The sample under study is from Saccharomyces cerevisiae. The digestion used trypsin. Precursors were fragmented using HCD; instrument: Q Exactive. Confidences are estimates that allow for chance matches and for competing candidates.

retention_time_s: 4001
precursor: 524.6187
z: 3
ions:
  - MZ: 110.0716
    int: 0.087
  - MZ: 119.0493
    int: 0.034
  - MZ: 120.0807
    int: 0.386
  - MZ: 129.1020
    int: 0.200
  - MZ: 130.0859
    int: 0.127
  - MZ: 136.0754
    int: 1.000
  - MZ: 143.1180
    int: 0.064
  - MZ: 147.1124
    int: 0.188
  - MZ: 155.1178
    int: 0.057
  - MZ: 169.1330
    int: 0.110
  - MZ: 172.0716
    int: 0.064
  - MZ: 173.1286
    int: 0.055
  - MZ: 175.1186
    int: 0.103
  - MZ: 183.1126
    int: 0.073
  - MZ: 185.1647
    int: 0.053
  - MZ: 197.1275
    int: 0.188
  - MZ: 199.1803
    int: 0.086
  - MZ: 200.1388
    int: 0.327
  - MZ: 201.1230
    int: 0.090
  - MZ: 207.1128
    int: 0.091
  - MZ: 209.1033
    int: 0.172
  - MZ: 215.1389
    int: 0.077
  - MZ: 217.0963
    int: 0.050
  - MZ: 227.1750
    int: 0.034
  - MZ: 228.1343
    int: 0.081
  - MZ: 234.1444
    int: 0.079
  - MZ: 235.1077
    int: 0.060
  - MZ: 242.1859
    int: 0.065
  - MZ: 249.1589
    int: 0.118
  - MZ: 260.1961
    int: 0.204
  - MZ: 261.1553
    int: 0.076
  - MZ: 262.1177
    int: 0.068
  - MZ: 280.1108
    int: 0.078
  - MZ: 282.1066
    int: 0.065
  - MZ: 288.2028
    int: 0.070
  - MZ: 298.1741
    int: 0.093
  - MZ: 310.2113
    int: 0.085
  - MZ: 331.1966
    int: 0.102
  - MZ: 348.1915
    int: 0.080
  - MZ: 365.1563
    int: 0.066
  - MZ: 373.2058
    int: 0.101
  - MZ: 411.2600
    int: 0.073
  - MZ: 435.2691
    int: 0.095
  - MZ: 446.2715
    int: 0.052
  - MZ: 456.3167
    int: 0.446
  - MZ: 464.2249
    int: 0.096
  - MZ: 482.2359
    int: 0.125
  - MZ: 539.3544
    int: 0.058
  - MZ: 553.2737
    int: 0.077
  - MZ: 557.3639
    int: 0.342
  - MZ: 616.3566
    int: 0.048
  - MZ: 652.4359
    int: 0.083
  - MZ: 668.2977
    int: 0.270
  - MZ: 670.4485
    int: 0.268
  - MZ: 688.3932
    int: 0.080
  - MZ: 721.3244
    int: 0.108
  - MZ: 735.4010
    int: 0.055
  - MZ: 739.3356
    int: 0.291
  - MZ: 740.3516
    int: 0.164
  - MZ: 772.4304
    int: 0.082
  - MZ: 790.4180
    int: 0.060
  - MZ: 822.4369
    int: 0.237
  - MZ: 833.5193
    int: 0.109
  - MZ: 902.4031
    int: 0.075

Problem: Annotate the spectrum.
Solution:
y1	147.1124
y2	260.1961
y4	456.3167
y5	557.3639
y6	670.4485
y7	833.5193
b2	209.1033
b5	482.2359
b6	553.2737
b7	668.2977
b8	739.3356
b9	902.4031
y1-H2O	129.1020
y1-NH3	130.0859
y2-H2O	242.1859
y5-H2O	539.3544
y6-H2O	652.4359
b4-H2O	365.1563
b5-H2O	464.2249
b8-H2O	721.3244
internal PV-CO	169.1330
internal PV	197.1275
internal AY-CO	207.1128
internal LT	215.1389
internal AY	235.1077
internal TPV	298.1741
internal PVI	310.2113
internal AYL	348.1915
internal LTPV	411.2600
imm. H	110.0716
imm. Y	136.0754

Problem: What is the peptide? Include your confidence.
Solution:
- AHSSVADAYLTPVIK, 0.99